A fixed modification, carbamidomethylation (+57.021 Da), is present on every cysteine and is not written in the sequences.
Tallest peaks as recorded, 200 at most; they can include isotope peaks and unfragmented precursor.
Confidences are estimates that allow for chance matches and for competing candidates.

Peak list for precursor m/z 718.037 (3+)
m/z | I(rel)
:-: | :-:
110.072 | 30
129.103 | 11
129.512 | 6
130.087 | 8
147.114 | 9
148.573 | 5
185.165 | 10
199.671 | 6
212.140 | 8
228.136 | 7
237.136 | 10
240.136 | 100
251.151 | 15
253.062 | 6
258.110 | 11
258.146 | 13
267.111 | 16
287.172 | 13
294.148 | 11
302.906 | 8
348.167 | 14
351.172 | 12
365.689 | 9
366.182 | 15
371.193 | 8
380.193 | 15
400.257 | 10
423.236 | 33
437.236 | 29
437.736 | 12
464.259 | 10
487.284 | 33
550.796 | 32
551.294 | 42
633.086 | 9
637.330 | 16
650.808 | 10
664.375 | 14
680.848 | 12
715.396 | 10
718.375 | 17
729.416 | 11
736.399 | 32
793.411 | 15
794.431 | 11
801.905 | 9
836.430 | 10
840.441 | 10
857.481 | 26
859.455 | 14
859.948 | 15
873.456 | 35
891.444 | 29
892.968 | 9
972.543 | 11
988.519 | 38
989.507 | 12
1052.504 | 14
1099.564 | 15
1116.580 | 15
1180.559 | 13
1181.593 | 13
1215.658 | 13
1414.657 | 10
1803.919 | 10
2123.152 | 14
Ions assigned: 147.114 y(1) +K, 294.148 y(2) +M(ox), 351.172 y(3) +G, 464.259 y(4) +L, 551.294 y(5) +S, 664.375 y(6) +L, 793.411 y(7) +E, 1052.504 y(9) +MQ, 1180.559 y(10) +Q, 891.444 y(15)++, 258.146 b(3) +GTV, 637.330 b(6) +IHE, 736.399 b(7) +V, 873.456 b(8) +H, 437.236 b(8)++, 972.543 b(9) +V, 550.796 b(10)++ +Q, 129.103 y(1)-H2O, 130.087 y(1)-NH3, 287.172 y(3)-CH4SO, 400.257 y(4)-CH4SO, 729.416 y(7)-CH4SO, 857.481 y(8)-CH4SO, 1116.580 y(10)-CH4SO, 988.519 y(17)-H2O++, 240.136 b(3)-H2O, 836.430 b(15)-NH3++, 892.968 b(16)-NH3++, 228.136 int(VQ), 237.136 int(VH), 251.151 int(IH), 258.110 int(QE), 267.111 int(HE), 348.167 int(HEV-H2O), 366.182 int(HEV), 371.193 int(QEL), 380.193 int(IHE), 110.072 immonium H, 437.736 b(8)++ 13C
Proposed peptide: GTVIHEVHVQMQELSLGM(ox)K
Estimated confidence: 99%
Calculated mass: 2151.0816 Da | Matched intensity: 69% | Protein: Transcription factor E4F1 (E4F1, Q66K89) | Protein's organism: Homo sapiens | Observed mass: 2151.089 Da

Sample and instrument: The analysed material came from Homo sapiens. The proteins were cleaved with trypsin. The technique used to fragment the peptides was HCD.